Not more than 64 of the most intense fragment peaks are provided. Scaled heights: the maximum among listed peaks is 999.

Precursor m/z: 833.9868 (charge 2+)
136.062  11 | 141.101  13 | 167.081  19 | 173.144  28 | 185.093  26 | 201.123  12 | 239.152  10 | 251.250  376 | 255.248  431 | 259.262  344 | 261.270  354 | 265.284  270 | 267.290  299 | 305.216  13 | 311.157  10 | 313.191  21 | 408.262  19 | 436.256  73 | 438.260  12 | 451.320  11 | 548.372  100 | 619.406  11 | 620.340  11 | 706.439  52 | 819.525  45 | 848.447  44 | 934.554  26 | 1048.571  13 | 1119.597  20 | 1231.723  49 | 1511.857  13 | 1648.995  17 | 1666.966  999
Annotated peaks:
451.320 → y(1)+ +K(tmtpro)
548.372 → y(2)+ +P
619.406 → y(3)+ +A
706.439 → y(4)+ +S
819.525 → y(5)+ +I
934.554 → y(6)+ +D
1231.723 → y(9)+ +PSL
436.256 → b(1)+ +(tmtpro)-M
620.340 → b(3)+ +PS
848.447 → b(5)+ +LD
1048.571 → b(7)+ +IS
1119.597 → b(8)+ +A
408.262 → a(1)+
1666.966 → precursor+
305.216 → intact tag
Hits:
1. (tmtpro)-MPSLDISAPK(tmtpro) | fairly high
Modifications: a TMTpro tag on the N-terminus and a TMTpro tag on K10
Chemical formula: C62[13C]14H129N13[15N]4O21S
Monoisotopic mass: 1665.9621 Da
Share of listed intensity explained: 40%
Cleavages seen: 8 of 9
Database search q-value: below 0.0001
Measured neutral mass: 1665.959 Da
Stretches of unproven order: P2-S3

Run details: The analysed material came from Cricetulus griseus. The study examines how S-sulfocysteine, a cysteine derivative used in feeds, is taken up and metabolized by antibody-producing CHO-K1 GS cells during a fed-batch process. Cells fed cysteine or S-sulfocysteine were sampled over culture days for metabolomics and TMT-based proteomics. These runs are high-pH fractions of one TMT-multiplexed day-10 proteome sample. Sample details: run type: fraction series; strain: CHO-K1 GS; material: cells; extract: tryptic peptides, high pH reversed-phase fraction; fraction: fraction 3. Digestion protease: trypsin. Measurements were performed with timsTOF Pro as the instrument.